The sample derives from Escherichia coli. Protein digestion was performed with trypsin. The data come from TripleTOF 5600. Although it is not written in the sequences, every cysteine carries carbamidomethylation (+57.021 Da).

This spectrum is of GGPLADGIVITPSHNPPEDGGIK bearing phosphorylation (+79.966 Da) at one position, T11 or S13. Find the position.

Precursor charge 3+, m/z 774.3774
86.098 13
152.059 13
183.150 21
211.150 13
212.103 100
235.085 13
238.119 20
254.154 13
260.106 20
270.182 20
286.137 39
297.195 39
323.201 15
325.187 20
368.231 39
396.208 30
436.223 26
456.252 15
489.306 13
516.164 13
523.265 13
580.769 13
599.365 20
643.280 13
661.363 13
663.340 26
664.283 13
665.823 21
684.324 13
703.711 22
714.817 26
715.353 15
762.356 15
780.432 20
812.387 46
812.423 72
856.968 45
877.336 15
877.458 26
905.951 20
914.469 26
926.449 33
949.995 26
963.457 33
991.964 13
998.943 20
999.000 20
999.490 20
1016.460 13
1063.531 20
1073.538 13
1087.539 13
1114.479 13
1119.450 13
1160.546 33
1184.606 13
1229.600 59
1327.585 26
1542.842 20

y12^2+ at 664.283 and y12 at 1327.585 will fit S13 but will not fit T11. The site is S13: GGPLADGIVITPS[+79.9663]HNPPEDGGIK.

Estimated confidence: 95%
Peak identities:
- 86.10: immonium L/I
- 212.10: b3
- 270.18: internal GIV
- 297.20: a4
- 325.19: b4
- 516.16: internal PS[+79.9663]HN
- 523.27: y10-18^2+
- 663.34: b8-18
- 664.28: y12^2+
- 665.82: y13-98^2+
- 714.82: y13^2+
- 715.35: y7
- 762.36: y14-18^2+
- 780.43: b9
- 812.39: y15-17^2+
- 812.42: y8
- 856.97: y17-98^2+
- 905.95: y17^2+
- 914.47: y18-98^2+
- 926.45: y9
- 950.00: y19-98^2+
- 963.46: y18^2+
- 1063.53: y10
- 1229.60: y12-98
- 1327.59: y12